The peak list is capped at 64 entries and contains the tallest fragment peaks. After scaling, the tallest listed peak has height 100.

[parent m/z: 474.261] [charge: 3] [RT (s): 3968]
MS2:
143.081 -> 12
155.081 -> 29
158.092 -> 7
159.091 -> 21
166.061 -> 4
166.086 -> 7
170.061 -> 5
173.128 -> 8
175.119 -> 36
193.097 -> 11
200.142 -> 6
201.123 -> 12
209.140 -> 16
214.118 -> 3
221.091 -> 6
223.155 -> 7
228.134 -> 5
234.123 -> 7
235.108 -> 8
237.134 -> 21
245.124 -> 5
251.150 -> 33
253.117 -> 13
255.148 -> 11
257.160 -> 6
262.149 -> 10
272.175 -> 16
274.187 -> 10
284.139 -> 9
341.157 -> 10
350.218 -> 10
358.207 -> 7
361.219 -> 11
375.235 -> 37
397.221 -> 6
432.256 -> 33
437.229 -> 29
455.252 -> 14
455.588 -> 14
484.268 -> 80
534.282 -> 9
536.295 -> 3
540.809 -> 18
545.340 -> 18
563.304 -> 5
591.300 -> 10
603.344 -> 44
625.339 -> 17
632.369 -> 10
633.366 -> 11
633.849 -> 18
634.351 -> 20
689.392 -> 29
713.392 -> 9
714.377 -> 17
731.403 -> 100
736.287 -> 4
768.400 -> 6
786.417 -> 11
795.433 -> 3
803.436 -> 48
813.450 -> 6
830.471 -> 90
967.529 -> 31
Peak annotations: {"731.403": "y6", "830.471": "y7", "484.268": "y8 2+", "603.344": "y5", "375.235": "y3", "175.119": "y1", "251.150": "LH internal", "967.529": "y8", "437.229": "WLH internal", "155.081": "b2", "159.091": "W immonium", "237.134": "HV internal", "634.351": "y10 2+ M+1", "633.849": "y10 2+", "540.809": "y9 2+", "714.377": "y6-NH3", "625.339": "y10-NH3 2+", "209.140": "HV-CO internal", "455.588": "y11 3+ M+1", "455.252": "y11 3+", "201.123": "VT internal", "341.157": "b3", "591.300": "b5", "350.218": "LHV internal", "274.187": "y2", "534.282": "PWLH internal", "284.139": "PW internal", "713.392": "y6-H2O", "173.128": "VT-CO internal", "223.155": "LH-CO internal", "358.207": "y3-NH3", "158.092": "y1-NH3", "397.221": "PWL internal", "813.450": "y7-NH3", "257.160": "y2-NH3", "563.304": "a5", "228.134": "VQ internal", "536.295": "WLHV internal"}
Possible identities:
1. GPWLHVQEVTVR [99%]
PTMs: none | Calculated mass: 1419.7623 Da | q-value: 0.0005 | From protein: Follistatin-like 4 (Fstl4, A0A8I5ZYD0) | Position in protein: 707-718 | Neutral mass: 1419.761 Da | Residues the ladder does not order: E8-V9

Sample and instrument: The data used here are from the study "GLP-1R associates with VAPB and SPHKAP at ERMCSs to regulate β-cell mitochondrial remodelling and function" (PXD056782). The sample is from Rattus norvegicus. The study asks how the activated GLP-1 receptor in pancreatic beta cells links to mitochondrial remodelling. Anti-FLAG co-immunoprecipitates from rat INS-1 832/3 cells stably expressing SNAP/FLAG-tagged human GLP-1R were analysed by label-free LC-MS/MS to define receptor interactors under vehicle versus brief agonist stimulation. Conditions of this sample: material: beta cell line (insulinoma cells); extract: anti-FLAG co-immunoprecipitate, on-bead tryptic digest. Protein digestion was performed with trypsin. MS instrument: Q Exactive | fragmentation: HCD.